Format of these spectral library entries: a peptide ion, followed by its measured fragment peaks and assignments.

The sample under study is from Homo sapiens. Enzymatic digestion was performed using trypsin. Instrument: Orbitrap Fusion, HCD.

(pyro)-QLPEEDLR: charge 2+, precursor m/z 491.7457
132.684 25
175.119 41 y1
185.092 32
197.128 97 a2
199.108 91 int PE-CO
208.131 33
227.102 96 int PE
266.958 48
283.200 33
288.202 469 y2
301.140 141
307.114 57
321.762 43
321.778 44
321.807 39
356.146 47 int PEE
371.183 38
379.687 999 y6++
403.229 96 y3
405.206 36
421.147 43
471.171 152 int PEED
532.272 151 y4
661.313 231 y5
758.367 104 y6
810.604 35
893.773 59
893.848 88
893.907 38
How sure: 99%